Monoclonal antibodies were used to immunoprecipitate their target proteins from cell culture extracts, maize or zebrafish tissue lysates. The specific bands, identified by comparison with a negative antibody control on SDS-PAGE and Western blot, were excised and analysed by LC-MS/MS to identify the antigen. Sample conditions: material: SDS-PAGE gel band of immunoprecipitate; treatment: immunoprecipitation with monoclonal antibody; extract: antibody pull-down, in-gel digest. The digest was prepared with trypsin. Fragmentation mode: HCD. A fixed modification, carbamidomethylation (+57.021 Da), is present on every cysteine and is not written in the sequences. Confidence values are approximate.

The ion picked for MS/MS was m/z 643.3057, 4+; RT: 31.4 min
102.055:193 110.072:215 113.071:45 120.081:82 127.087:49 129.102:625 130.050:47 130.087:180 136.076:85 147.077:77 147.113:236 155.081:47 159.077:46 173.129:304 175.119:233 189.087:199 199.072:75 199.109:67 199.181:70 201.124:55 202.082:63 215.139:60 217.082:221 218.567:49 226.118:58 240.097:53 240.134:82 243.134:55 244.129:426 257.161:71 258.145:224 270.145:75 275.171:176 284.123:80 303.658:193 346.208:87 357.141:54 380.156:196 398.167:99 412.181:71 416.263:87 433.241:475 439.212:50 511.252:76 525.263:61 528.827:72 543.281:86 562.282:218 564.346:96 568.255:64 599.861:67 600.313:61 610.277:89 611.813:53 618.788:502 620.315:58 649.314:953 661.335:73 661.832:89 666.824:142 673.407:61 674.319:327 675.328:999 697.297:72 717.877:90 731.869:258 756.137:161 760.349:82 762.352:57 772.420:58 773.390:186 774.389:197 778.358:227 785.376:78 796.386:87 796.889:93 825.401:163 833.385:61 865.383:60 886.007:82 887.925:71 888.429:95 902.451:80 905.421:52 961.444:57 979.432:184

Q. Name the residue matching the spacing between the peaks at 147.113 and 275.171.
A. It works out to 128.058, which fits glutamine (Q) (residue mass 128.059).

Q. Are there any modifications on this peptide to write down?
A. No, none to report.

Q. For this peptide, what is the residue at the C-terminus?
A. K = lysine.

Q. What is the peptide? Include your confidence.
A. GMLHEEKPGEQILEGGSESESAQK (99%)

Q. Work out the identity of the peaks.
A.
b12²⁺	675.33
y6	649.31
y1-H2O	129.10
b11²⁺	618.79
y4	433.24
b13²⁺	731.87
y1	147.11
y7	778.36
y2-NH3	258.15
int SE	217.08
y5	562.28
imm(H)	110.07
int SE-CO	189.09
imm(E)	102.06
y10	979.43
y1-NH3	130.09
y2	275.17
b17-H2O²⁺+i	888.43
b14²⁺+i	796.89
b11-NH3²⁺	610.28
y3	346.21
b14²⁺	796.39
y7-H2O	760.35
int PGE	284.12
int SE-H2O	199.07
b6	697.30
int PGEQ	412.18
y2-H2O	257.16
b17-H2O²⁺	887.93
b5	568.26
int GGS	202.08
int PGEQI	525.26
y8	865.38
int LE-CO	215.14
b18²⁺	961.44
int LE	243.13
b8-NH3	905.42
b4	439.21
int PG-CO	127.09
int PG	155.08
int SA	159.08

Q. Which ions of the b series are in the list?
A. b4, b5, b6, b11, b12, b13, b14 and b18.